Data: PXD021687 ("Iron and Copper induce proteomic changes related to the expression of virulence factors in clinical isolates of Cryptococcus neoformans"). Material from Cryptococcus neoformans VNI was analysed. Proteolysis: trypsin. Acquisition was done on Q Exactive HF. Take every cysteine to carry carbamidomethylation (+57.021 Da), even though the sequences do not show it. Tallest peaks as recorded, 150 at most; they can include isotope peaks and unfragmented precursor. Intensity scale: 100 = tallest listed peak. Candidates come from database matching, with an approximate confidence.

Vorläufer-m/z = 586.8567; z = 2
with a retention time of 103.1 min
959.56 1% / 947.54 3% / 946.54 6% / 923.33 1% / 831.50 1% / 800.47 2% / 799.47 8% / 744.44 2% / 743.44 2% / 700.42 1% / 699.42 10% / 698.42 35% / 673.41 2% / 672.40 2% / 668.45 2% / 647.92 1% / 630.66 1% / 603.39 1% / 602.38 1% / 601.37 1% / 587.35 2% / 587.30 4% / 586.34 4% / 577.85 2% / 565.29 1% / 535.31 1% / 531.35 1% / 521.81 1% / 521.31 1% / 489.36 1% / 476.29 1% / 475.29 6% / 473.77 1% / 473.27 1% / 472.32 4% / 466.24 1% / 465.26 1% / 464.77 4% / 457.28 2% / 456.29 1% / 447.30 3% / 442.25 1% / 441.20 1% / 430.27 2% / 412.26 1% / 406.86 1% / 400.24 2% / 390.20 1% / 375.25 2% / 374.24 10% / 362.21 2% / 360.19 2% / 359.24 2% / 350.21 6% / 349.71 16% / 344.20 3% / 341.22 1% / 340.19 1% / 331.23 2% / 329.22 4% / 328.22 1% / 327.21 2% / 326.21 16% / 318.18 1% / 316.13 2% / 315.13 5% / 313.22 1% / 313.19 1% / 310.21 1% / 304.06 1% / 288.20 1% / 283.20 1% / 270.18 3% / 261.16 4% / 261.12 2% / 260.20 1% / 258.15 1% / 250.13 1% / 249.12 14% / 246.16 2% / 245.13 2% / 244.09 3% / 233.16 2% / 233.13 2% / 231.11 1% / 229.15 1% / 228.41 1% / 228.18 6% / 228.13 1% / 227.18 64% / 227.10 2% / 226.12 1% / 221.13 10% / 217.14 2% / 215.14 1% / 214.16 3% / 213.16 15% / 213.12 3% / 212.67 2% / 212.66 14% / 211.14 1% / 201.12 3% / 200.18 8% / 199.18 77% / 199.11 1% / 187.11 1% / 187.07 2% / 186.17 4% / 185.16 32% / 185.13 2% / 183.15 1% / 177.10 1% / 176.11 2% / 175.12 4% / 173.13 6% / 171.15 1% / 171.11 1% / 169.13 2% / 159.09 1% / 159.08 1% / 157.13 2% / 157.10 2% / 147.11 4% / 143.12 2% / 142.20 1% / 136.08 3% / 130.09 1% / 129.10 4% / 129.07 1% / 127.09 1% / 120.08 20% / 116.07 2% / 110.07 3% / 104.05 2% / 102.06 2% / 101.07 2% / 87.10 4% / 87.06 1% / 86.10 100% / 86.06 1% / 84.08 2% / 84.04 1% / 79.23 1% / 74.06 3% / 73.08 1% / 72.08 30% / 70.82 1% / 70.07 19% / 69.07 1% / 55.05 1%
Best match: LLFTPEIIAR (confident, 99%)
Mods: none
Elemental formula: C56H93N13O14
Error: +2.0 ppm
Share of listed intensity explained: 64%
Bond coverage: 8 of 9
Order not fixed by the main ion series: none
Marked peaks:
70.07  imm. P
74.06  imm. T
84.04  imm. E-H2O
86.10  imm. L/I
87.10  imm. L/I isotope
102.06  imm. E
120.08  imm. F
157.13  internal IA-CO
171.11  internal TP-CO
175.12  y1+
185.13  internal IA
199.11  internal TP
199.18  a2+
200.18  a2+ isotope
221.13  internal FT-CO
227.10  internal PE
227.18  b2+
228.18  b2+ isotope
231.11  internal FT-H2O
233.16  internal LF-CO
246.16  y2+
249.12  internal FT
250.13  internal FT isotope
261.16  internal LF
340.19  internal PEI
344.20  internal LFT-H2O
349.71  y6++
350.21  y6++ isotope
359.24  y3+
362.21  internal LFT
374.24  b3+
375.25  b3+ isotope
400.24  y7++
447.30  a4+
457.28  b4-H2O+
464.77  y8-H2O++
465.26  y8-H2O++ isotope
472.32  y4+
473.77  y8++
475.29  b4+
476.29  b4+ isotope
521.31  y9-H2O++
521.81  y9-H2O++ isotope
577.85  precursor-H2O++
601.37  y5+
698.42  y6+
699.42  y6+ isotope
700.42  y6+ 2nd isotope
799.47  y7+
800.47  y7+ isotope
946.54  y8+
947.54  y8+ isotope